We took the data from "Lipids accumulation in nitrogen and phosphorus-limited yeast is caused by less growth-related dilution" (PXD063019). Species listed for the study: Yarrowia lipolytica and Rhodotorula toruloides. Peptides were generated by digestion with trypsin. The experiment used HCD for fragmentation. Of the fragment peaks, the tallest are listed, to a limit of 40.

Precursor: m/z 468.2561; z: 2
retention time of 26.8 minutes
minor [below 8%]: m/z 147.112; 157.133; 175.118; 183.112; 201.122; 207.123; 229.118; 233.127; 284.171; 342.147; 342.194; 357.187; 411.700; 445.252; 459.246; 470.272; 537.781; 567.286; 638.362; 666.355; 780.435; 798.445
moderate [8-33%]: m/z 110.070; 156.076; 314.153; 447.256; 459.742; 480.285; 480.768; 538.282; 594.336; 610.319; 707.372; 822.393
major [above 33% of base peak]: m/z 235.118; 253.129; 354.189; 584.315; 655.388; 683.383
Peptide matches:
1. RAELNVPH | 98%
Molecular formula: C40H66N14O12
Intensity explained: 62%
Backbone bonds with an ion: 5 of 7
Specificity: one end was not made by the enzyme
Marked peaks:
  156.076 y1 +H
  253.129 y2 +P
  357.187 b3 +RAE
  470.272 b4 +L
  584.315 b5 +N
  683.383 b6 +V
  342.194 b6²⁺
  780.435 b7 +P
  235.118 y2-H2O
  567.286 b5-NH3
  666.355 b6-NH3
  655.388 a6
  459.246 precursor-H2O²⁺
  459.742 precursor-NH3²⁺
  110.070 H immonium